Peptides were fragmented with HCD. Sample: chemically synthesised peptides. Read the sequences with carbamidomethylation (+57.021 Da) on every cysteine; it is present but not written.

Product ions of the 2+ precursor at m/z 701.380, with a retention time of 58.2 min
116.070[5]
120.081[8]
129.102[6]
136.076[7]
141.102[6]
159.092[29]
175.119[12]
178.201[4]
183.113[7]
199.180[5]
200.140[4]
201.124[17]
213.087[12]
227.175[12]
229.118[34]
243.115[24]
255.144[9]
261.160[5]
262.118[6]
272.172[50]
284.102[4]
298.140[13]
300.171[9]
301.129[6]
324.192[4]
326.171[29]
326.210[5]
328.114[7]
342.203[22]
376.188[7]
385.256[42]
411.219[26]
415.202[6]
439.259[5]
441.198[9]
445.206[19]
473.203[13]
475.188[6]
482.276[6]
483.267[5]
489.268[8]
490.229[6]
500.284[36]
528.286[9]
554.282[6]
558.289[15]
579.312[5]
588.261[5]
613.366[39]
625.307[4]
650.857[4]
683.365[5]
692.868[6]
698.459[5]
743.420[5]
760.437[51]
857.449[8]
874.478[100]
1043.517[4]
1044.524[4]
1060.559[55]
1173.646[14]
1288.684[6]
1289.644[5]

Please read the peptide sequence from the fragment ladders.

The precursor appears at m/z 701.380 with charge 2+; its neutral mass is 1400.745 Da.

y series | from C-terminus | start H2O + H+ (19.018):
y1 175.119: +156.101 = R
y2 272.172: +97.053 = P
y3 385.256: +113.084 = L/I
y4 500.284: +115.028 = D
y5 613.366: +113.082 = L/I
y6 760.437: +147.071 = F
y7 874.478: +114.041 = N
y8 1060.559: +186.081 = W
y9 1173.646: +113.087 = L/I
y10 1288.684: +115.038 = D
Last y ion to whole peptide (MH+): 113.07 = L/I

Take a proton (1.007) as the start and read the b series from the N-terminus:
b2 229.118: +228.111 = perhaps D + L/I, or E + V, or M + P (order unknown)
b3 342.203: +113.085 = L/I
b4 528.286: +186.083 = W

So the match is LDLWNFLDIPR, and its mass works out to 1400.745 Da. The steps do not tell L from I, so the letters chosen there are not shown by the ladders.

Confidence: 0.99
Matched peaks:
120.081: Imm-F
159.092: Imm-W
175.119: y1+
201.124: a2+
229.118: b2+
255.144: y2-NH3+
261.160: internal FL
262.118: internal NF
272.172: y2+
300.171: internal LW
301.129: internal WN
324.192: b3-H2O+
326.171: internal DIP
342.203: b3+
376.188: internal FLD
385.256: y3+
415.202: internal DLW
439.259: internal LDIP
482.276: y4-H2O+
489.268: internal FLDI
490.229: internal NFLD
500.284: y4+
528.286: b4+
613.366: y5+
625.307: b5-NH3+
692.868: prec-NH3++
743.420: y6-NH3+
760.437: y6+
857.449: y7-NH3+
874.478: y7+
1060.559: y8+
1173.646: y9+
1288.684: y10+